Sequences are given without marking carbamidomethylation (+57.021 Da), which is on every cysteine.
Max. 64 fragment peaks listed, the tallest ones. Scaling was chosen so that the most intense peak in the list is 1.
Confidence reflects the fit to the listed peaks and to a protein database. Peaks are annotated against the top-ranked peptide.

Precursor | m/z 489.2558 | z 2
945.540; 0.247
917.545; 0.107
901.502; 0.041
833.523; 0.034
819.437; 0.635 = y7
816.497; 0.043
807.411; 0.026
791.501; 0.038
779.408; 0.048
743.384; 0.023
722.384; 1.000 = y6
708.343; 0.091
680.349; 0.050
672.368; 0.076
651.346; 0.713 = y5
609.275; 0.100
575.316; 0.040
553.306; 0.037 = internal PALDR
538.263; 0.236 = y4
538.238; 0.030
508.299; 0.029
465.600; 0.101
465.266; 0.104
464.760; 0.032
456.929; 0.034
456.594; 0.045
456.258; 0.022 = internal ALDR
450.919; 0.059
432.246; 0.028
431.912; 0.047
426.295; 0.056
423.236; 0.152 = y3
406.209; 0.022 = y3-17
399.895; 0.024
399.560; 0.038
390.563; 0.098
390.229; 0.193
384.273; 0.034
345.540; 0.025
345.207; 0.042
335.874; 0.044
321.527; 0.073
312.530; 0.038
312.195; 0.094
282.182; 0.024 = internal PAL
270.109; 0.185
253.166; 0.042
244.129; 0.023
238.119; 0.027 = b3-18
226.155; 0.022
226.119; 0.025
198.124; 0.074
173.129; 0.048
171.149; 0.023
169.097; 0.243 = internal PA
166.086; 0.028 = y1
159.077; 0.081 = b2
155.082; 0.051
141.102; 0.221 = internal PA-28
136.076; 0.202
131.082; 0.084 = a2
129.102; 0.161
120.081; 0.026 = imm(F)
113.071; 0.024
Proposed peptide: ASPALDRTF (99%)
Formula: C43H68N12O14 | Precursor mass error: -0.8 ppm | Intensity explained: 53% | Observed mass: 976.497 Da | Cleavage: one end was not made by the enzyme | Order taken from the database: A1-S2, R7-T8

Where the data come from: Sample origin: Caenorhabditis elegans. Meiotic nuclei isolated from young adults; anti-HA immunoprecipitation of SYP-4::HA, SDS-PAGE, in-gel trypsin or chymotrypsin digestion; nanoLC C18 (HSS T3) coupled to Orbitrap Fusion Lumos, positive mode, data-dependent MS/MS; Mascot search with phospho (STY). Sample details: strain: syp-4::ha(ie29); gfp::cosa-1(meIs8); genotype: HA-tagged SYP-4, GFP-tagged COSA-1; material: meiotic nuclei from germline; time: young adult (48 hours after L1); medium: peptone-enriched nematode growth medium with E. coli OP50; treatment: bait: anti-HA antibody (SYP-4::HA); extract: anti-HA immunoprecipitation, in-gel digestion. The peptides result from digestion with chymotrypsin.